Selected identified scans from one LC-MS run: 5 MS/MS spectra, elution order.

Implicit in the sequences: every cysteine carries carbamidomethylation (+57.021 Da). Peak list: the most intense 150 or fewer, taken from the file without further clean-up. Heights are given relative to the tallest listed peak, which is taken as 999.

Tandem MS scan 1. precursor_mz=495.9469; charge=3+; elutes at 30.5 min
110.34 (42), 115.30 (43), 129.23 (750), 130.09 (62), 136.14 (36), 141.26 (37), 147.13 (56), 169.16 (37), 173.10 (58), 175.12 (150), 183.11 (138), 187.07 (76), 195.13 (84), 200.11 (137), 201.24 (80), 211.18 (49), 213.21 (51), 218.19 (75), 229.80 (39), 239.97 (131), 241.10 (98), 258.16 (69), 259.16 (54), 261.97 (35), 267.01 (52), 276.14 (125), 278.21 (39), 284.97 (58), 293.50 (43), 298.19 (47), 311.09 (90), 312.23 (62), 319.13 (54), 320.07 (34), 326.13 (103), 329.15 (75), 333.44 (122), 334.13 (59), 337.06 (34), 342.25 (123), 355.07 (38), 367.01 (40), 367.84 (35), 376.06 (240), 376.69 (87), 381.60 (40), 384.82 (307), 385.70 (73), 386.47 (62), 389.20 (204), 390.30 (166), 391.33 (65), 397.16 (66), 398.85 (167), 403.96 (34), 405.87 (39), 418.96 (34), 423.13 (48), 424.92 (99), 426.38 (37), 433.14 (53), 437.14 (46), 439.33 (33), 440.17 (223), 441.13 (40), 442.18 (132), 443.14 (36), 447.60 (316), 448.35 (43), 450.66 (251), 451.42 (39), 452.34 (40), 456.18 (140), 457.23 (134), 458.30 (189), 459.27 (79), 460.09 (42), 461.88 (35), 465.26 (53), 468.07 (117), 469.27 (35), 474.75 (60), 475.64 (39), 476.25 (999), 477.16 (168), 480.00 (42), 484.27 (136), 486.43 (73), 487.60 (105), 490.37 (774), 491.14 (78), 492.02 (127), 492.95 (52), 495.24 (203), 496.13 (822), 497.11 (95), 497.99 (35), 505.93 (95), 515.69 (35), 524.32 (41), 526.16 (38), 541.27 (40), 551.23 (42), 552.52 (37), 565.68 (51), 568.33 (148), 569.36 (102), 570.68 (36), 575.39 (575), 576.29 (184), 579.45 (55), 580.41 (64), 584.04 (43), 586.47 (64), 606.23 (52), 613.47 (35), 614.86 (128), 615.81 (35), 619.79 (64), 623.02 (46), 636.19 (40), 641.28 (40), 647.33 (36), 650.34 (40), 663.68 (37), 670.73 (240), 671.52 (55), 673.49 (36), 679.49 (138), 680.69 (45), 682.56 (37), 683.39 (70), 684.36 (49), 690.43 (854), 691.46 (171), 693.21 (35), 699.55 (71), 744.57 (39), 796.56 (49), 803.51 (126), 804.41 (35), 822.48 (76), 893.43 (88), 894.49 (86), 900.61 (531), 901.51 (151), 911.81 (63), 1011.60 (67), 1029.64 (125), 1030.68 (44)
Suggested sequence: KEAKEPLDVSLTR, 0.99
Backbone bonds with an ion: 12 of 12
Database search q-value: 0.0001
Organism: Methylorubrum extorquens
Neutral mass: 1484.819 Da
Fragment assignments: 476.25 is y(4), 690.43 is y(6), 575.39 is y(5), 900.61 is y(8), 450.66 is y(8)++, 389.20 is y(3), 458.30 is y(4)-H2O, 576.29 is y(5) isotope, 691.46 is y(6) isotope, 477.16 is y(4) isotope, 398.85 is b(7)++, 901.51 is y(8) isotope, 175.12 is y(1), 568.33 is b(5)-H2O, 456.18 is b(8)++, 679.49 is y(12)++, 614.86 is y(11)++, 803.51 is y(7), 276.14 is y(2), 1029.64 is y(9), 342.25 is b(6)++, 333.44 is b(6)-H2O++, 505.93 is b(9)++, 311.09 is b(3)-H2O, 195.13 is y(3)++, 329.15 is b(3), 683.39 is b(6), 796.56 is b(7), 1030.68 is y(9) isotope, 804.41 is y(7) isotope, 439.33 is b(4)-H2O

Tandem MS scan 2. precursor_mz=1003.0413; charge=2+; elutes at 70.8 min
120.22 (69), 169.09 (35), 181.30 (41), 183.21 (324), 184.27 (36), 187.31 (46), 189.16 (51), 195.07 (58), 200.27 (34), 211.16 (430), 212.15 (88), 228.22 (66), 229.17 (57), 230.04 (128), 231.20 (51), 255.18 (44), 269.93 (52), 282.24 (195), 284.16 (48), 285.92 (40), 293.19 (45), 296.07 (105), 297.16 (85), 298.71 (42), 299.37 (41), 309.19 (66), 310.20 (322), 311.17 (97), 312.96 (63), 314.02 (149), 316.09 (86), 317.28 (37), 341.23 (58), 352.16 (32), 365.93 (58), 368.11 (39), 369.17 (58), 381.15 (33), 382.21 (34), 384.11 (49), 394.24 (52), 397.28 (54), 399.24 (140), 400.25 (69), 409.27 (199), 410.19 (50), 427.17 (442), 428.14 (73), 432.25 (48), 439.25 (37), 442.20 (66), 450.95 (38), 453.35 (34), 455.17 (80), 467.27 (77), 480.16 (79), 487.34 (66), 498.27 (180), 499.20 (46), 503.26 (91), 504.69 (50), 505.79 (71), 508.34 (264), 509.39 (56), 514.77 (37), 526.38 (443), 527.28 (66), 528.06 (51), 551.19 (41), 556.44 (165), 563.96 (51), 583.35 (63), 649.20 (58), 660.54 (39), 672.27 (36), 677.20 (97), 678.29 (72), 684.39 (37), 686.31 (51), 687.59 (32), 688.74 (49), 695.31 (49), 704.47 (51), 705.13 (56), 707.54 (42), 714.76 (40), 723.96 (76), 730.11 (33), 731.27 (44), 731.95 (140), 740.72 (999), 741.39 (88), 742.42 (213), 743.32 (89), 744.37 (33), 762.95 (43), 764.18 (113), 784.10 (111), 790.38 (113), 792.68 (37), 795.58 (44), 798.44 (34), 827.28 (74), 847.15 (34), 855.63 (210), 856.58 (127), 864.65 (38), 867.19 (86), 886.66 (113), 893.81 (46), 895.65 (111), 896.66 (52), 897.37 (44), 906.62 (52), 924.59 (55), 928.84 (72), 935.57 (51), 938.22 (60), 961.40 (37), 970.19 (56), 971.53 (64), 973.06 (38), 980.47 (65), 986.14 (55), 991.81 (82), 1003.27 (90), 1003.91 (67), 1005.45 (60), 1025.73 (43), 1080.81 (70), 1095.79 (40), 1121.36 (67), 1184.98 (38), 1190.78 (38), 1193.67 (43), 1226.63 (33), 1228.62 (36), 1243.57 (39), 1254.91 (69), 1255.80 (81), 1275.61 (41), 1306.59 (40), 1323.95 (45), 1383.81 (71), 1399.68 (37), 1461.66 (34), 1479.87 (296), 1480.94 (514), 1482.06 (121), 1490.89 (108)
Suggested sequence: SEPLVPGATQAVLGEGPVGAR, 0.90
Backbone bonds with an ion: 7 of 20
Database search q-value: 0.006
Neutral mass: 2004.068 Da
Fragment assignments: 740.72 is y(16)++, 526.38 is b(5), 427.17 is b(4), 1479.87 is y(16), 508.34 is b(5)-H2O, 742.42 is y(8), 855.63 is y(9), 409.27 is b(4)-H2O, 498.27 is a(5), 556.44 is y(6), 314.02 is b(3), 399.24 is a(4), 856.58 is y(9) isotope, 790.38 is y(17)++, 296.07 is b(3)-H2O, 743.32 is y(8) isotope, 428.14 is b(4) isotope, 228.22 is y(2)-H2O, 527.28 is b(5) isotope, 980.47 is b(10), 509.39 is b(5)-H2O isotope, 189.16 is a(2), 410.19 is b(4)-H2O isotope, 1025.73 is y(11)

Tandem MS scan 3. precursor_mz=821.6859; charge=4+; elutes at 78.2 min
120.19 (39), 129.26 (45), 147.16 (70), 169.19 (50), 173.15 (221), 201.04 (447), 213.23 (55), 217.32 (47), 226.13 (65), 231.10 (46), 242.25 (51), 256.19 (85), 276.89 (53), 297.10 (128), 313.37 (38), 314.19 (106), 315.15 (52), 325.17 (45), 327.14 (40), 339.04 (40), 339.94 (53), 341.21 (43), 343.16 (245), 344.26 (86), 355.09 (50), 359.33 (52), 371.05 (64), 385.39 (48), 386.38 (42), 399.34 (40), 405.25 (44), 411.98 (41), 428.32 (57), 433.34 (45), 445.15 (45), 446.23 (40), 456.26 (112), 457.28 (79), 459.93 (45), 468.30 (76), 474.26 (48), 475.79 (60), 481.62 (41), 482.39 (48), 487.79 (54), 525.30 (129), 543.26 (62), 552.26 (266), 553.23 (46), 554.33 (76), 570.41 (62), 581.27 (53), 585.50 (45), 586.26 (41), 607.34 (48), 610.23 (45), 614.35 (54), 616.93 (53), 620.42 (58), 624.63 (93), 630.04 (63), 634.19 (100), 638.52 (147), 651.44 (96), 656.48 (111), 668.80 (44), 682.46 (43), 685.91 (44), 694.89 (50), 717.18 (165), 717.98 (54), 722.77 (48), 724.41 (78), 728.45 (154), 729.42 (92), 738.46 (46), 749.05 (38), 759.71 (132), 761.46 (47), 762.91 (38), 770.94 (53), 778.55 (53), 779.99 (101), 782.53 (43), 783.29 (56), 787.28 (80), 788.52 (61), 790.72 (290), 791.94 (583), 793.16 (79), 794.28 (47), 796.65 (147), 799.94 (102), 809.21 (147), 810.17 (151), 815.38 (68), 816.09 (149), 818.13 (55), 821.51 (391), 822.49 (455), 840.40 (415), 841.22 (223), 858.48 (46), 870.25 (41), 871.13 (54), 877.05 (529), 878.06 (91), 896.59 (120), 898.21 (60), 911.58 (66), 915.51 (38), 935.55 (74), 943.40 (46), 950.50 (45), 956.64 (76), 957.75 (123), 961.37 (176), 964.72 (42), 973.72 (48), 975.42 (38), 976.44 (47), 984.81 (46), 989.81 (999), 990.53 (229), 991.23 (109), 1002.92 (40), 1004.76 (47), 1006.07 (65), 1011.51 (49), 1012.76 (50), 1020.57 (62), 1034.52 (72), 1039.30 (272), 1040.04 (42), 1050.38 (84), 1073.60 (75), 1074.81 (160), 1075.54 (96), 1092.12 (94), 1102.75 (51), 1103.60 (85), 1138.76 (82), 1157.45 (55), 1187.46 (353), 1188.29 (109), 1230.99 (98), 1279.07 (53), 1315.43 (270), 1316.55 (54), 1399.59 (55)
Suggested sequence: TVIATGLPASPGAAVGEIVFNSEEAEAAKKAER, 0.99
Backbone bonds with an ion: 14 of 32
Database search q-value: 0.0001
Neutral mass: 3282.714 Da
Fragment assignments: 989.81 is y(18)++, 791.94 is y(23)+++, 877.05 is y(26)+++, 201.04 is b(2), 840.40 is y(15)++, 1187.46 is y(23)++, 790.72 is y(14)++, 1039.30 is y(19)++, 990.53 is b(11)-H2O, 173.15 is a(2), 961.37 is y(17)++ or y(29)-H2O+++, 717.18 is y(13)++ or y(20)+++, 1074.81 is y(20)++, 638.52 is b(7)-H2O, 759.71 is y(22)+++, 525.30 is b(6)-H2O, 896.59 is y(16)++, 656.48 is b(7), 991.23 is y(30)+++, 314.19 is b(3), 1230.99 is y(24)++, 1138.76 is y(22)++, 911.58 is b(10), 543.26 is b(6), 385.39 is b(4), 120.19 is imm F

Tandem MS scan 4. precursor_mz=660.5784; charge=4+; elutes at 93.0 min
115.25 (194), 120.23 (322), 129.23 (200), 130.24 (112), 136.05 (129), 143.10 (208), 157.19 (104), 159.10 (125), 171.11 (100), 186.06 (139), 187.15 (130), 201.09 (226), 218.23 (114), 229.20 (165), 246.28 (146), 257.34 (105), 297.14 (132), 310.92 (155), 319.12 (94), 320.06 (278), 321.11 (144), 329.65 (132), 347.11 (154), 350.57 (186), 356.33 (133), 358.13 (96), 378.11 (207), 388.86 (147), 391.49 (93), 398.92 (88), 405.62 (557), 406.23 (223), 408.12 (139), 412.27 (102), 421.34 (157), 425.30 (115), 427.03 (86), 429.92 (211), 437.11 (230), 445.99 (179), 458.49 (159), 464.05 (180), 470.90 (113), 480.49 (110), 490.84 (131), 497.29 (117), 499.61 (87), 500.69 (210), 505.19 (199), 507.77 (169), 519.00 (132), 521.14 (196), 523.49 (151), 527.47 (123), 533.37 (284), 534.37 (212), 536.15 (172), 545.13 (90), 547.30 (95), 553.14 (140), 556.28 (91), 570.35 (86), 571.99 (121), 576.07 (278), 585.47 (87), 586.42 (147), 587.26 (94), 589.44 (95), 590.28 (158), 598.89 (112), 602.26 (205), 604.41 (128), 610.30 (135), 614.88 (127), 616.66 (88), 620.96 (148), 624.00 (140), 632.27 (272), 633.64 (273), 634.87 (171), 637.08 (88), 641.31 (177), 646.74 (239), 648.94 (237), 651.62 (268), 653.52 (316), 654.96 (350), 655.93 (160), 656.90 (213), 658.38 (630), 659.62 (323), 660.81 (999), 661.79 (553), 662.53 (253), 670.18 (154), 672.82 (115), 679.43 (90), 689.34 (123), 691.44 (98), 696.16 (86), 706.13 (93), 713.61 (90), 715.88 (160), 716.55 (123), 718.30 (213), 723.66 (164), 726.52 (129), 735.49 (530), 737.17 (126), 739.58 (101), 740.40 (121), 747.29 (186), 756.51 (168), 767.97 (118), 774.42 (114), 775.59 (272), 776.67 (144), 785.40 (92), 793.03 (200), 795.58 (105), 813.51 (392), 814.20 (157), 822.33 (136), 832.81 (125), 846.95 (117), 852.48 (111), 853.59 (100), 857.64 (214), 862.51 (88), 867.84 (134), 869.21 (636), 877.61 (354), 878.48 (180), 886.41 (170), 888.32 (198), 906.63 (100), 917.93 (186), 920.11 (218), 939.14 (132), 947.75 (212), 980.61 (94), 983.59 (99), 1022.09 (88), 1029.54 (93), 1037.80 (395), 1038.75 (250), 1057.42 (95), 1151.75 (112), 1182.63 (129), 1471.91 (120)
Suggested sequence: ADDKNNPMQGVFGDIGQLEHALAAK, 0.99
Backbone bonds with an ion: 13 of 24
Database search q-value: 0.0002
Organism: Methylorubrum extorquens
Neutral mass: 2638.284 Da
Fragment assignments: 658.38 is b(6), 735.49 is y(14)++, 1037.80 is y(10), 813.51 is y(16)++, 877.61 is y(17)++, 120.23 is imm F, 576.07 is y(11)++, 633.64 is y(12)++, 1038.75 is y(10) isotope, 378.11 is b(7)++, 886.41 is b(8), 507.77 is b(9)++, 610.30 is y(6), 329.65 is b(6)++, 159.10 is a(2), 218.23 is y(2), 852.48 is y(8), 739.58 is y(7), 980.61 is y(9)

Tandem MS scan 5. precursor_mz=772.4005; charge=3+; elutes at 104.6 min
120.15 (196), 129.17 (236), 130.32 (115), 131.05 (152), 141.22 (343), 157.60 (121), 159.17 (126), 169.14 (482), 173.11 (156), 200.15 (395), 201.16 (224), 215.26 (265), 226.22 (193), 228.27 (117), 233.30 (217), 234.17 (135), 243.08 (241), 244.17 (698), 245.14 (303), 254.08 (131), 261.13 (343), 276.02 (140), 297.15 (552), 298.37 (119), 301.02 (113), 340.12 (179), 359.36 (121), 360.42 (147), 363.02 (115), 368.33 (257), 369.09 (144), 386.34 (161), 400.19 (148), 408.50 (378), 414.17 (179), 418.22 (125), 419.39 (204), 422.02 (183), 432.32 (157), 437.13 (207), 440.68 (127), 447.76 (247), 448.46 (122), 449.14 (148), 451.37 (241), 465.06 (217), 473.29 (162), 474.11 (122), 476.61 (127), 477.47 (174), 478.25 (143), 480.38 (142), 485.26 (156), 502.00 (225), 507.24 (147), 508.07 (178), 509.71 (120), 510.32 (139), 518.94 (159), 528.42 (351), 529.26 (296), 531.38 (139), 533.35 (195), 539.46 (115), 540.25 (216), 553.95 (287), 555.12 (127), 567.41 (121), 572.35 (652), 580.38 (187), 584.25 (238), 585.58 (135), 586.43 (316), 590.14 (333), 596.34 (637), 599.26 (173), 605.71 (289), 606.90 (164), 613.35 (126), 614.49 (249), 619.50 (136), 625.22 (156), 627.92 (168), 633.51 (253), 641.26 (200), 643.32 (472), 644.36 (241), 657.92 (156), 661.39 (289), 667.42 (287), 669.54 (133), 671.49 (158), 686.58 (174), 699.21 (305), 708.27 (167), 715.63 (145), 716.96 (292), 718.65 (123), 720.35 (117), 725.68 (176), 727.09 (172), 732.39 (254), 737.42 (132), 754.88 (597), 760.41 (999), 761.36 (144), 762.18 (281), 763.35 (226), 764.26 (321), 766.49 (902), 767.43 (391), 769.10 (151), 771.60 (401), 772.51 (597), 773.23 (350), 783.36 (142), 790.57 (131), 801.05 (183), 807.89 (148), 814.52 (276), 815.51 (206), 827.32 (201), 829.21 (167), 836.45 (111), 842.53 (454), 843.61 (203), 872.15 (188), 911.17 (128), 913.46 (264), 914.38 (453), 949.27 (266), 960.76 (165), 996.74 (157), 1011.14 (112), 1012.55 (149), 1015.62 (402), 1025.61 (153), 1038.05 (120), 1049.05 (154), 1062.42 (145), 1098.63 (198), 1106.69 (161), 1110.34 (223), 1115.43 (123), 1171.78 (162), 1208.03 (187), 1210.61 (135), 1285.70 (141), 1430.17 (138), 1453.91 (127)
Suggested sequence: FLFNWVLDAPAQAAQAVNDPK, 0.99
Backbone bonds with an ion: 12 of 20
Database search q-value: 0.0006
Neutral mass: 2314.180 Da
Fragment assignments: 766.49 is precursor-H2O+++, 244.17 is y(2), 572.35 is y(5), 754.88 is y(15)++, 643.32 is y(6), 842.53 is y(8), 408.50 is b(3), 261.13 is b(2), 764.26 is b(14)-H2O++, 913.46 is y(9), 644.36 is y(6) isotope, 233.30 is a(2), 843.61 is y(8) isotope, 120.15 is imm F, 708.27 is b(5), 473.29 is y(4), 1106.69 is b(9), 737.42 is b(13)++, 159.17 is imm W, 359.36 is y(3)

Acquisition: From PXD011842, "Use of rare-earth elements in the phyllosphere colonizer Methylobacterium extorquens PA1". The sample originates from Methylorubrum extorquens PA1. Sample details: strain: PA1; material: bacterial cells; setting: in planta (Arabidopsis thaliana phyllosphere). Digestion was done with trypsin. Peptides were fragmented with HCD and the spectra were recorded on Orbitrap Fusion. Fragment tolerance: 0.5 m/z.